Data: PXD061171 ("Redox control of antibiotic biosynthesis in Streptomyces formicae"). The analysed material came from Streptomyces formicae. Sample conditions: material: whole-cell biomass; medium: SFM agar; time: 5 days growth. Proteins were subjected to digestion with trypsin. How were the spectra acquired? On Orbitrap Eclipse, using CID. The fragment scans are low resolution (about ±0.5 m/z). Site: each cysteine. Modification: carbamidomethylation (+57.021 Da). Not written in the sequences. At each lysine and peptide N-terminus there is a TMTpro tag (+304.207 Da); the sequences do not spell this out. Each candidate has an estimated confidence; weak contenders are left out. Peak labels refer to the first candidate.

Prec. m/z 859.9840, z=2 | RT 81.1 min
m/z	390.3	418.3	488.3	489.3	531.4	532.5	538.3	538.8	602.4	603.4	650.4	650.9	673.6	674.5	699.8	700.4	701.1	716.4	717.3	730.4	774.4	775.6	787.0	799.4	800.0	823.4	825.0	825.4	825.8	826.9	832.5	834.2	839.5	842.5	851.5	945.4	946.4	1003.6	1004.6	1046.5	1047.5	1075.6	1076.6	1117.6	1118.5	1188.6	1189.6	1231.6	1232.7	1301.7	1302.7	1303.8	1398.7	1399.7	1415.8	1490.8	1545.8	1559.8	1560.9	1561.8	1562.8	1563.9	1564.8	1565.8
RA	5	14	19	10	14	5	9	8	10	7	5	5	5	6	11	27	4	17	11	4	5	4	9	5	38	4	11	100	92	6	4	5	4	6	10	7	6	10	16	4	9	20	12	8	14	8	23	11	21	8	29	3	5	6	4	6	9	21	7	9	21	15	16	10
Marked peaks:
488.3,y4+
716.4,y6+ +LD
945.4,y9+ +GGD
1046.5,y10+ +T
1117.6,y11+ +A
1188.6,y12+ +A
1301.7,y13+ +L
418.3,b1+ +L
531.4,b2+ +L
602.4,b3+ +A
673.6,b4+ +A
774.4,b5+ +T
1003.6,b8+ +GGD
1231.6,b10+ +LD
1415.8,b12+ +LA
1398.7,b12-NH3+
390.3,a1+
532.5,b2+ isotope
Peptide matches:
- LLAATGGDLDLAER, 99%
Modifications: only the fixed ones; Elemental formula: C68[13C]7H128N18[15N]2O25; Calculated monoisotopic mass: 1717.9535 Da; Mass error: -0.0 ppm; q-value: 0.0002; Protein: site-specific DNA-methyltransferase (adenine-specific) (KY5_6035, A0A291QHY2); Organism: Streptomyces formicae; Neutral mass: 1717.953 Da